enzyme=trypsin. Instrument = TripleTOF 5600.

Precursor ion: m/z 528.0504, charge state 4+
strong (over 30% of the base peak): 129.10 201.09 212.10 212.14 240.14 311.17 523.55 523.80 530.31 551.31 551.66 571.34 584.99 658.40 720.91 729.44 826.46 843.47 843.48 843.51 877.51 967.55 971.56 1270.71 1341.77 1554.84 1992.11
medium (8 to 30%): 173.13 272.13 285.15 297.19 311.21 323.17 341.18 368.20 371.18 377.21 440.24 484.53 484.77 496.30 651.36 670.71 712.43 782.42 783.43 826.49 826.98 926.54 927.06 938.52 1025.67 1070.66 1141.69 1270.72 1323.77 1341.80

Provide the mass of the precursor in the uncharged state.
That works out to 2108.172 Da: (m/z − 1.00728) × 4.

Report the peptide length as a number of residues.
A total of 21 residues.

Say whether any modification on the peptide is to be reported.
The answer is no.

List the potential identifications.
VGTVTPNVAEAVKNAKAGQVR [firm, 99%]

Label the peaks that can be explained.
[(523.55, "parent-H2O^4+"), (1341.77, "y13"), (523.80, "parent-NH3^4+"), (212.10, "int PN"), (826.46, "y16^2+"), (729.44, "y7"), (971.56, "y9"), (530.31, "y5"), (658.40, "y6"), (551.31, "y16^3+"), (1992.11, "y20-H2O"), (843.48, "y8"), (129.10, "a2"), (571.34, "y11^2+"), (584.99, "y17^3+"), (311.17, "int PNV"), (201.09, "int AE"), (720.91, "y14^2+"), (1070.66, "y10"), (440.24, "b5-H2O"), (670.71, "y20^3+"), (285.15, "int NVA"), (1270.72, "y12"), (926.54, "y18^2+"), (1141.69, "y11"), (1323.77, "y13-H2O")]

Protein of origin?
Large ribosomal subunit protein uL1 (rplA, P0A7L2, Escherichia coli), residues 142 to 162.